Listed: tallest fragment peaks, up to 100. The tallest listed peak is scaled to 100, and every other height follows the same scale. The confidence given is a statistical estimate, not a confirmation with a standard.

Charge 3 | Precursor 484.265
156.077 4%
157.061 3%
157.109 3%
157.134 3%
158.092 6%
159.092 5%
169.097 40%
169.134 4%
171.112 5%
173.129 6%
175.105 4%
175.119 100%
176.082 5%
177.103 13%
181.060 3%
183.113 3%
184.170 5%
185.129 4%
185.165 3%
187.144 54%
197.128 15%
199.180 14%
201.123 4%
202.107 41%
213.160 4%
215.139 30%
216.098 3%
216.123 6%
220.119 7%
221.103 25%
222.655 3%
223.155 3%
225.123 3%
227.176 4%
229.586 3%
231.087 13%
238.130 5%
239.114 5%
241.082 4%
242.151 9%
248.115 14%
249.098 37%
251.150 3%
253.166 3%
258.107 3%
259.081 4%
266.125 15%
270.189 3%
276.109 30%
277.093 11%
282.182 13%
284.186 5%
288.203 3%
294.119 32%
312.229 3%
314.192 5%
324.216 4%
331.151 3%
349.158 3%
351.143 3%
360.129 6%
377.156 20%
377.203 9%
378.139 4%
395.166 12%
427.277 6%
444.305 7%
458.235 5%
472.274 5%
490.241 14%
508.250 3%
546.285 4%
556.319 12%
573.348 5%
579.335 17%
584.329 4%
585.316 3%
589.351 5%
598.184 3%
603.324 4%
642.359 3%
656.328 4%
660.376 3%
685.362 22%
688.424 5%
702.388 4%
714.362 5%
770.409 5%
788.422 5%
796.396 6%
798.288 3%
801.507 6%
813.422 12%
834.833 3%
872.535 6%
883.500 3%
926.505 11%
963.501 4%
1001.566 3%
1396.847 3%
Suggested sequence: [+27.9949]-QHTLLQEELRR
Probability: 0.80
Other contenders: anything else (0.20)
Fragment annotation:
| m/z | ion |
|---|---|
| 175.119 | y1 |
| 444.305 | y3 |
| 222.655 | y3^2+ |
| 573.348 | y4 |
| 702.388 | y5 |
| 472.274 | y7^2+ |
| 579.335 | y9^2+ |
| 157.061 | b1 |
| 294.119 | b2 |
| 395.166 | b3 |
| 508.250 | b4 |
| 157.109 | y1-H2O |
| 158.092 | y1-NH3 |
| 314.192 | y2-NH3 |
| 427.277 | y3-NH3 |
| 556.319 | y4-NH3 |
| 685.362 | y5-NH3 |
| 813.422 | y6-NH3 |
| 926.505 | y7-NH3 |
| 276.109 | b2-H2O |
| 277.093 | b2-NH3 |
| 377.156 | b3-H2O |
| 378.139 | b3-NH3 |
| 490.241 | b4-H2O |
| 603.324 | b5-H2O |
| 266.125 | a2 |

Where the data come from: Derived from Mus musculus. Enzyme used for proteolysis: trypsin. How were the spectra acquired? On Q Exactive, using HCD.